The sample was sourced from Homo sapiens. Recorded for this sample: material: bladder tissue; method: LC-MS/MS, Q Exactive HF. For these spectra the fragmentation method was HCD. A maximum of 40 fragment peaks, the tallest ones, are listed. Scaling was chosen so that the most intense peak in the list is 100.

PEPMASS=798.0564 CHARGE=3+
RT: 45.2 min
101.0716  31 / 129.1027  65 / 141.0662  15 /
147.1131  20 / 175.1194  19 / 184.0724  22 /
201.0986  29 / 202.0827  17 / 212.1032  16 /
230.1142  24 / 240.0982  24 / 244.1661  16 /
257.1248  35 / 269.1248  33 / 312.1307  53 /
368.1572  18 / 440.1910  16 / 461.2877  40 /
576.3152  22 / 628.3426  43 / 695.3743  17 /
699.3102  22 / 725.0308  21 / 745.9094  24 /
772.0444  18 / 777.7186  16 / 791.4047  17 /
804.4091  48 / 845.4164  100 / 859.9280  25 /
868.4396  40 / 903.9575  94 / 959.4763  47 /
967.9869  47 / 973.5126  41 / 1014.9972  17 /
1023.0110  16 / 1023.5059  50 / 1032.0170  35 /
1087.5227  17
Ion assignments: y1 = 147.1131 | y3 = 461.2877 | y4 = 576.3152 | y7 = 845.4164 | y8 = 973.5126 | y12^2 = 695.3743 | y14^2 = 804.4091 | y15^2 = 868.4396 | y16^2 = 903.9575 | y17^2 = 967.9869 | y18^2 = 1032.0170 | b2 = 202.0827 | y1-H2O = 129.1027 | y15-NH3^2 = 859.9280 | y17-NH3^2 = 959.4763 | y18-H2O^2 = 1023.0110 | y18-NH3^2 = 1023.5059 | b2-H2O = 184.0724 | b3-H2O = 312.1307 | b4-H2O = 440.1910 | int(TQ-H2O) = 212.1032 | int(TQ) = 230.1142 | int(QQ) = 257.1248 | int(PGDDWK) = 699.3102 | immonium Q = 101.0716
Likeliest peptide: [Carbamyl]-GTQQQAQSMTTTIKPGDDWKK, 99%
Formula: C100H162N30O36S | Precursor mass error: -0.6 ppm | Intensity explained: 74% | Cleavages seen: 12 of 20 | Taxon: Homo sapiens | Residues whose order the peaks leave open: G1-T2, S8-M9, T10-I13, P15-D17, W19-K20